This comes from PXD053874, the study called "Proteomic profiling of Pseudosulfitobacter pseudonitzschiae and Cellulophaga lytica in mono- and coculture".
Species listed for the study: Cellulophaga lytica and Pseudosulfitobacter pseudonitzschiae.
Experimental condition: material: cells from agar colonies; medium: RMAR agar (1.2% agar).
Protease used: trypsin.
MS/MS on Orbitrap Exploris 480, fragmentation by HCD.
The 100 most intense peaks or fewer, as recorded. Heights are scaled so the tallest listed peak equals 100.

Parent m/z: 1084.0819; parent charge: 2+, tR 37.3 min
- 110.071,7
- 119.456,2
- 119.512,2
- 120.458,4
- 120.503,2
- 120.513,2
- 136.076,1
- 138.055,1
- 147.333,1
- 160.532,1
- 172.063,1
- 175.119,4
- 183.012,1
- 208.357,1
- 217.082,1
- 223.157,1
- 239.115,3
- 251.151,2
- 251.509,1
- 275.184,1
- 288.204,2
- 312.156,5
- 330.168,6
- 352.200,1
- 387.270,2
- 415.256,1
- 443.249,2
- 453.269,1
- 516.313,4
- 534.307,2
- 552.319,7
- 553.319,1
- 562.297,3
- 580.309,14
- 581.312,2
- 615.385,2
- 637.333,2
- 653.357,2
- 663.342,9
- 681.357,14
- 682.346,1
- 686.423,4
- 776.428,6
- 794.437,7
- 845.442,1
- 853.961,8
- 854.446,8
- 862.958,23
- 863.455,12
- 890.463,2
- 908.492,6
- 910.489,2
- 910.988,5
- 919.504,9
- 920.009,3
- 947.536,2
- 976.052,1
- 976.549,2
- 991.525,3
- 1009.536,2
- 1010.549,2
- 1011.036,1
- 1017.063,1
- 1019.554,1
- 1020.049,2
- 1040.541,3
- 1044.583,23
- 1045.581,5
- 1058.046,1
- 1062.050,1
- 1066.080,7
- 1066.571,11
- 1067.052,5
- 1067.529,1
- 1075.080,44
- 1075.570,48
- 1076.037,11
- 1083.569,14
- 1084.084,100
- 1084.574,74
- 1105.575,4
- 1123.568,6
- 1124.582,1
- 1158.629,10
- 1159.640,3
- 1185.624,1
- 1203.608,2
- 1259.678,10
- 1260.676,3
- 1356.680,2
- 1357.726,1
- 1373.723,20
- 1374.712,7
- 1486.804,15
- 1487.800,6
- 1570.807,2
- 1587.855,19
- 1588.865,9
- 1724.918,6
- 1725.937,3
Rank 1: ESILHTLNTNPNFAVEVLR, probability 0.99
PTMs: none
Calculated monoisotopic mass: 2166.1433 Da
Precursor error: +2.7 ppm
Matched intensity: 69%
Cleavages seen: 17 of 18
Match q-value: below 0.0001
Protein match: Transcriptional regulator, Crp/Fnr family (Celly_2046, F0RDV7)
Location: 111-129
Observed mass: 2166.149 Da
Order not shown by the fragments: N12-F13
Assigned peaks: 110.071 = immonium H; 175.119 = y1; 217.082 = b2; 223.157 = LH-CO internal; 239.115 = HT internal; 251.151 = LH internal; 288.204 = y2; 312.156 = b3-H2O; 330.168 = b3; 352.200 = LHT internal; 387.270 = y3; 415.256 = a4; 443.249 = b4; 516.313 = y4; 552.319 = a5; 553.319 = a5 13C; 562.297 = b10^2; 580.309 = b5; 581.312 = b5 13C; 615.385 = y5; 663.342 = b6-H2O; 681.357 = b6; 686.423 = y6; 776.428 = b7-H2O; 794.437 = b7; 853.961 = y15-H2O^2; 854.446 = y15-NH3^2; 862.958 = y15^2; 863.455 = y15^2 13C; 890.463 = b8-H2O; 908.492 = b8; 910.489 = y16-H2O^2; 910.988 = y16-NH3^2; 919.504 = y16^2; 920.009 = y16^2 13C; 947.536 = y8; 976.052 = y17^2; 976.549 = y17^2 13C; 991.525 = b9-H2O; 1009.536 = b9; 1010.549 = y18-H2O^2; 1011.036 = y18-NH3^2; 1019.554 = y18^2; 1020.049 = y18^2 13C; 1044.583 = y9; 1045.581 = y9 13C; 1075.080 = p-H2O^2; 1084.084 = p^2; 1105.575 = b10-H2O; 1123.568 = b10; 1158.629 = y10; 1159.640 = y10 13C; 1203.608 = b11-NH3; 1259.678 = y11; 1260.676 = y11 13C; 1356.680 = y12-NH3; 1373.723 = y12; 1486.804 = y13; 1487.800 = y13 13C; 1570.807 = y14-NH3; 1587.855 = y14; 1588.865 = y14 13C; 1724.918 = y15